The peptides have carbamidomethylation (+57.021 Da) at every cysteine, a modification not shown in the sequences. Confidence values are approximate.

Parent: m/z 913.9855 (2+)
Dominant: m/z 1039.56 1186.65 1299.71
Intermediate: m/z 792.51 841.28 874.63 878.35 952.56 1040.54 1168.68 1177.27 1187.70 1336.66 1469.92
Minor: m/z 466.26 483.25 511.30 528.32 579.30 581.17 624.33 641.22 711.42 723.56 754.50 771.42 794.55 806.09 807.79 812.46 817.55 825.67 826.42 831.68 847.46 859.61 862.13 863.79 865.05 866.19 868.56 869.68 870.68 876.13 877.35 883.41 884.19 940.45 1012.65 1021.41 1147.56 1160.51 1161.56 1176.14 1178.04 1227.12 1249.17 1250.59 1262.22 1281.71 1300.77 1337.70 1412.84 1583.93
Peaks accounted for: 723.56 = y6, 794.55 = y7 +A, 952.56 = y9 +GT, 1039.56 = y10 +S, 1186.65 = y11 +F, 1299.71 = y12 +I, 1412.84 = y13 +I, 1469.92 = y14 +G, 1583.93 = y15 +N, 792.51 = y15^2+, 528.32 = b5, 841.28 = b16^2+, 1168.68 = y11-H2O, 1281.71 = y12-H2O, 624.33 = b6-NH3, 771.42 = b7-NH3, 847.46 = a8, 1040.54 = y10 13C, 1187.70 = y11 13C, 1300.77 = y12 13C
Match: NENGIIFSGTATYALKK [99%]
Chemical formula: C82H131N21O26 | Calculated monoisotopic mass: 1825.9574 Da | Mass error: -0.5 ppm | Bonds covered: 10 of 16 | Taxon: Drosophila melanogaster | Observed mass: 1825.956 Da | Order not shown by the fragments: N1-E2, G9-T10, T12-K16

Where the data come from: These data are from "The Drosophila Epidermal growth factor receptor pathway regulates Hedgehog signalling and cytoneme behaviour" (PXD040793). Sample origin: Drosophila melanogaster. Sample conditions: material: whole larvae; genotype: act-Gal4, Gal80ts > UAS-Ihog-RFP; treatment: RFP-Trap pull-down of Ihog-RFP; time: 18 h transgene expression; extract: RFP-Trap immunoprecipitate. Digestion was done with trypsin. Fragmentation: CID; instrument: LTQ Orbitrap Velos. Fragments were measured at unit resolution, so match them within 0.5 m/z.